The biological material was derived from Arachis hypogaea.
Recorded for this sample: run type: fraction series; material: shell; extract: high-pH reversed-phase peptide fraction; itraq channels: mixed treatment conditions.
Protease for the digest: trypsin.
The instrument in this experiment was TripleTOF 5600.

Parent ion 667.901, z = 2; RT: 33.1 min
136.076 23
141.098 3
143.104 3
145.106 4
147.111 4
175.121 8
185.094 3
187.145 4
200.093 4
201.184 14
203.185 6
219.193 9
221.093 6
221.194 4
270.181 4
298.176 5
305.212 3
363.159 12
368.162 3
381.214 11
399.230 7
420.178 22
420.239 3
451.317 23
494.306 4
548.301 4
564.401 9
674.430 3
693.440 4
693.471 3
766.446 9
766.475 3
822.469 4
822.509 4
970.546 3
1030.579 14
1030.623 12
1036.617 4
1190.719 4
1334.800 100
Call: (itraq8)-NELVSLLSR
Chance of being right: 0.90
Chemical formula: C51[13C]7H103N16[15N]O18
Monoisotopic mass: 1333.7872 Da
Backbone bonds with an ion: 3 of 8
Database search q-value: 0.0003
Protein's organism: Arachis hypogaea
Measured neutral mass: 1333.787 Da
Order taken from the database: N1-E2, V4-S8
Fragment annotation: y1 +R at 175.121, y6 at 674.430, b2 +(itraq8)-NE at 548.301, parent at 1334.800, cleaved tag at 305.212